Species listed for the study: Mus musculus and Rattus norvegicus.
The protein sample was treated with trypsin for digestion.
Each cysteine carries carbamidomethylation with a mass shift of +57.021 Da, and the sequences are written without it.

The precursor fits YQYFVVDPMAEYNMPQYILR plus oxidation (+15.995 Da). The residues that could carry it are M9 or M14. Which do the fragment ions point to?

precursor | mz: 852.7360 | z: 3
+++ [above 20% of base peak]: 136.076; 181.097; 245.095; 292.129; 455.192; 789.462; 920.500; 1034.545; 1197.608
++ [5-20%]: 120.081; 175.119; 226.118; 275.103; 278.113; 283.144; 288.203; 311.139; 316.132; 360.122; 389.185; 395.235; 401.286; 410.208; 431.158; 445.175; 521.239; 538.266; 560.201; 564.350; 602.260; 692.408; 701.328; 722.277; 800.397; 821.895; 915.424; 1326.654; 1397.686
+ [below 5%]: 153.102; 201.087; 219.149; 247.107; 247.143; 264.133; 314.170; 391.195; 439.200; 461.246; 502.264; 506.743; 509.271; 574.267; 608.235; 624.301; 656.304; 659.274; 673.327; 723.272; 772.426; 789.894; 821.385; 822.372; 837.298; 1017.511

A fit to y7 at 920.500, y8 at 1034.545 and y9 at 1197.608 is obtained with M9 and not with M14. The modification is located at M9, i.e. YQYFVVDPM[+15.9949]AEYNMPQYILR.

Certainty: 0.99
Peaks accounted for: 120.081 (F immonium), 136.076 (Y immonium), 175.119 (y1), 201.087 (int(AE)), 219.149 (int(FV-CO)), 226.118 (int(PQ)), 245.095 (int(PM[+15.9949])), 247.143 (int(FV)), 264.133 (a2), 275.103 (b2-NH3), 278.113 (int(YN)), 283.144 (int(YF-CO)), 288.203 (y2), 292.129 (b2), 311.139 (int(YF)), 314.170 (int(VVD)), 316.132 (int(PM[+15.9949]A)), 360.122 (int(DPM[+15.9949])), 395.235 (y6++), 401.286 (y3), 410.208 (int(YFV)), 431.158 (int(DPM[+15.9949]A)), 439.200 (int(QYF)), 445.175 (int(PM[+15.9949]AE)), 455.192 (b3), 502.264 (int(PQYI)), 538.266 (int(QYFV)), 564.350 (y4), 574.267 (a4), 602.260 (b4), 608.235 (int(PM[+15.9949]AEY)), 692.408 (y5), 701.328 (b5), 722.277 (int(PM[+15.9949]AEYN)), 789.462 (y6), 800.397 (b6), 821.385 (y13++), 915.424 (b7), 920.500 (y7), 1017.511 (y8-NH3), 1034.545 (y8), 1197.608 (y9), 1326.654 (y10), 1397.686 (y11)